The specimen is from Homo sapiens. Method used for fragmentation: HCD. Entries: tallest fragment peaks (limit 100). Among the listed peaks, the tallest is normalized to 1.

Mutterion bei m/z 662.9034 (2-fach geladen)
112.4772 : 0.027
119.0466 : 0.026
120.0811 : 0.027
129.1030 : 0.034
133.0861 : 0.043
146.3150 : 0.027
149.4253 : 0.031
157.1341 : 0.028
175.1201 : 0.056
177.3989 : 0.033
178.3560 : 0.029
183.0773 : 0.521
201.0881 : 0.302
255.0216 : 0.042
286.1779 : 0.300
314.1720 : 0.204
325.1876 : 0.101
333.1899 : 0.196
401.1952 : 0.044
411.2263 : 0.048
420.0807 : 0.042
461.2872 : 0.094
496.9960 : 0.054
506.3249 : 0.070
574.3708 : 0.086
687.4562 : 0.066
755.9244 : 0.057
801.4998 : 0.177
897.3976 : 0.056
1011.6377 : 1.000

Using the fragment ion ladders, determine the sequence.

The precursor is at m/z 662.9034, its charge is 2+, and its neutral mass is 1323.792 Da.

y ladder (C-terminus first), start = water + proton (19.018):
y1 175.1201: +156.1023 = R
y3 333.1899: +158.0698 = maybe A + S, or G + T; order not shown
y4 461.2872: +128.0973 = K
y5 574.3708: +113.0836 = L/I
y6 687.4562: +113.0854 = L/I
y7 801.4998: +114.0436 = N
y9 1011.6377: +210.1379 = maybe L/I + P; order not shown
Going from the last y ion to the whole peptide (MH+): 313.16 = unidentified residues

The b ladder begins at 1.007 (a proton) and is read from the N-terminus:
b2 201.0881: +200.0808 = maybe A + E; order not shown
b3 314.1720: +113.0839 = L/I
b4 411.2263: +97.0543 = P

b 411.2263 plus y 801.4998 differs from the neutral mass plus two protons by 113.08 = L/I

Sequence with mass gaps: [200.0808]LPLNLLK[158.0698]R. L stands for leucine or isoleucine, which have the same mass.

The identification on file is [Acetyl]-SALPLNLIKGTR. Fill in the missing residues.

[Acetyl]-SA accounts for the 200.0808 gap (calc. 200.080).
GT accounts for the 158.0698 gap (calc. 158.069).
Peptide mass: 1323.787 Da (calculated).

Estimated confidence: firm
Peak annotations: 175.1201 y1; 183.0773 b2-18; 201.0881 b2; 286.1779 a3; 314.1720 b3; 325.1876 int. PLN; 333.1899 y3; 411.2263 b4; 461.2872 y4; 506.3249 y9^2; 574.3708 y5; 687.4562 y6; 801.4998 y7; 1011.6377 y9